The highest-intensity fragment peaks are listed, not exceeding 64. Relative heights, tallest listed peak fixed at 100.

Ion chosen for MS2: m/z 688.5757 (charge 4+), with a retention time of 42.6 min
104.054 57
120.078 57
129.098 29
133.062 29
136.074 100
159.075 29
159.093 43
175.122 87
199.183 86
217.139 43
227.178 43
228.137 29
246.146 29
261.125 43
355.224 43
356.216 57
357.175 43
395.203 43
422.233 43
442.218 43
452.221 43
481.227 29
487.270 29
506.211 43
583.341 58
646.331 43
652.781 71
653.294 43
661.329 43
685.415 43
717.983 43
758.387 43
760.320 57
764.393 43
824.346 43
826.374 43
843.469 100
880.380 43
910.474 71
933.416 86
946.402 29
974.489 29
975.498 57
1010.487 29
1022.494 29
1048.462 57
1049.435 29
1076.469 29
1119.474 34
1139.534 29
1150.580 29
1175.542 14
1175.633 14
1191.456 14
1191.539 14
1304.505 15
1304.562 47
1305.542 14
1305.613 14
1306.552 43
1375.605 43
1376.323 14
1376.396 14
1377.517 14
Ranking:
1. IIEINPYMLGTMAGGAADC(cam)QFWHR 90%
PTMs: carbamidomethylation on C19 | Chemical formula: C122H183N33O34S3 | Error: -1.1 ppm | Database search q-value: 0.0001 | Neutral mass: 2750.274 Da
Peak annotations:
ion	m/z
y1	175.122
y6	933.416
y7	1048.462
y8	1119.474
y11	1304.562
y11^2	652.781
y12	1375.605
b2	227.178
b3	356.216
b5	583.341
b7	843.469
b8	974.489
y3-NH3	481.227
y15-NH3^2	824.346
y16-H2O^2	880.380
y17-NH3^2	946.402
y19-NH3^2	1076.469
a2	199.183
internal-GT	159.075
internal-PY	261.125
internal-EIN	357.175
internal-NPYM	506.211
imm. M	104.054
imm. F	120.078
imm. Y	136.074
imm. W	159.093

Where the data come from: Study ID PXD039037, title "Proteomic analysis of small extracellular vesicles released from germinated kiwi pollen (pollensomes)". The sample was prepared from Actinidia chinensis. Sample details: material: extracellular vesicles from pollen; treatment: germinated pollen; medium: germination medium (10% sucrose, boric acid, calcium nitrate). Peptides were generated by digestion with trypsin. Instrument used: TripleTOF 6600.